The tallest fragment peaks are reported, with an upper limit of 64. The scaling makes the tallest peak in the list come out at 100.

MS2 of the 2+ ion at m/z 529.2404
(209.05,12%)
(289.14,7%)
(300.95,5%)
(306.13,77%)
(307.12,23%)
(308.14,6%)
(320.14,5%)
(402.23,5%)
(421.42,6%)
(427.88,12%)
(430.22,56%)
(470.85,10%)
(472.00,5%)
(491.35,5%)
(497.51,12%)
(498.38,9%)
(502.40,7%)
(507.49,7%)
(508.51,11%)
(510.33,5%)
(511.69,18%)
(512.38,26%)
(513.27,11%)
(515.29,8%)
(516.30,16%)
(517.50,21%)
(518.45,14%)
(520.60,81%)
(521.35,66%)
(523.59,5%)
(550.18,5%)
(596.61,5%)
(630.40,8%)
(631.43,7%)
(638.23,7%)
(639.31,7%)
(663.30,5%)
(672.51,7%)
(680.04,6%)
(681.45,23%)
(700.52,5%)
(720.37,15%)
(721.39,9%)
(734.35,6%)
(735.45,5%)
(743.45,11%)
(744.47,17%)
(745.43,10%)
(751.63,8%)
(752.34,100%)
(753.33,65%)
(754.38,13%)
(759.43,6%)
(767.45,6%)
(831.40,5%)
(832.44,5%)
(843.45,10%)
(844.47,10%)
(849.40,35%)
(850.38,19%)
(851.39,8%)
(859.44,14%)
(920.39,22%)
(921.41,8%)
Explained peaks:
306.13  y(2) +MR
663.30  y(5) +EID
720.37  y(6) +G
849.40  y(7) +E
920.39  y(8) +A
209.05  b(2) +HA
752.34  b(7)
289.14  y(2)-NH3
516.30  y(4)-H2O
831.40  y(7)-H2O
832.44  y(7)-NH3
320.14  b(3)-H2O
734.35  b(7)-H2O
520.60  precursor-H2O++
721.39  y(6) isotope
850.38  y(7) isotope
921.41  y(8) isotope
Best hit: HAEGEIDMR [99%]
Molecular formula: C42H68N14O16S
Precursor mass error: +0.4 ppm
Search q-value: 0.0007
Protein match: DNA gyrase subunit A (gyrA, Q18C90)
Position in protein: 487-495

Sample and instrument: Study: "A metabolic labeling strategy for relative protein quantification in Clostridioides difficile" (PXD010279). The sample originates from Clostridioides difficile 630. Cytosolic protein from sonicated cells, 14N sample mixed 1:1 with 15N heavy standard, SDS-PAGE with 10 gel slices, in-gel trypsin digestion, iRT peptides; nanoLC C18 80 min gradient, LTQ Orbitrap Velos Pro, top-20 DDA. Experimental condition: strain: 630Δerm; material: cells; extract: cytosolic protein fraction; medium: brain heart infusion (BHI) complex medium; time: late exponential phase; internal standard: 15N-labelled cells grown on 15N-CDCM. Enzyme: trypsin. Mass spectrometer: LTQ Orbitrap Velos. Fragmentation method: CID. Fragments were measured at unit resolution, so match them within 0.5 m/z.